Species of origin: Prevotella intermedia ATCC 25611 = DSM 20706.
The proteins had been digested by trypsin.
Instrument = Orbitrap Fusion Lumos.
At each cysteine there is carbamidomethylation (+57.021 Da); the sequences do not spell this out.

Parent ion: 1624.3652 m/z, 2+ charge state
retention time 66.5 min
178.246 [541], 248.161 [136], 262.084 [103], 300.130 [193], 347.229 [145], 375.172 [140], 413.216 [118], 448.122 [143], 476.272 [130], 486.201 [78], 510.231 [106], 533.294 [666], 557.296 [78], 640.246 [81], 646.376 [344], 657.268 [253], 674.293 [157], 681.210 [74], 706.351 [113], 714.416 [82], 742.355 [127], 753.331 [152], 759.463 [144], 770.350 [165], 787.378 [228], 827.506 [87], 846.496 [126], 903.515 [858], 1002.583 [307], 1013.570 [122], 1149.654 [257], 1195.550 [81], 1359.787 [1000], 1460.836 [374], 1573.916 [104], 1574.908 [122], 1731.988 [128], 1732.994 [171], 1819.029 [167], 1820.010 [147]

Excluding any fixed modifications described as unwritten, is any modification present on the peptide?
Yes. The peptide carries the following: oxidation on M6.

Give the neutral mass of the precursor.
The expression (m/z − 1.00728) × 2 evaluates to 3246.716 Da.

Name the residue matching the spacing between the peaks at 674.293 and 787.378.
The distance between the peaks is 113.085, which fits the residue mass of leucine or isoleucine (L/I), 113.084.

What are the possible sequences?
GNQLNM[+15.9949]IGGTLNSLSGTLTPLFVGSLIGEVTK
Chance of being right: 0.99

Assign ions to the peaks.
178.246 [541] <none>, 248.161 [136] <y2>, 262.084 [103] <int(NM[+15.9949])>, 300.130 [193] <b3>, 347.229 [145] <y3>, 375.172 [140] <int(LNM[+15.9949])>, 413.216 [118] <b4>, 448.122 [143] <none>, 476.272 [130] <y4>, 486.201 [78] <none>, 510.231 [106] <b5-NH3>, 533.294 [666] <y5>, 557.296 [78] <none>, 640.246 [81] <none>, 646.376 [344] <y6>, 657.268 [253] <b6-NH3>, 674.293 [157] <b6>, 681.210 [74] <none>, 706.351 [113] <none>, 714.416 [82] <none>, 742.355 [127] <none>, 753.331 [152] <none>, 759.463 [144] <y7>, 770.350 [165] <b7-NH3>, 787.378 [228] <b7>, 827.506 [87] <none>, 846.496 [126] <y8>, 903.515 [858] <y9>, 1002.583 [307] <y10>, 1013.570 [122] <none>, 1149.654 [257] <y11>, 1195.550 [81] <none>, 1359.787 [1000] <y13>, 1460.836 [374] <y14>, 1573.916 [104] <y15>, 1574.908 [122] <y15 M+1>, 1731.988 [128] <y17>, 1732.994 [171] <y17 M+1>, 1819.029 [167] <y18>, 1820.010 [147] <none>

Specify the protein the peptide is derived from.
Glucose/galactose transporter (CTI18_07555, A0A0S3UHB2), residues 144 to 175 (not unique: other genes encoding it, 11).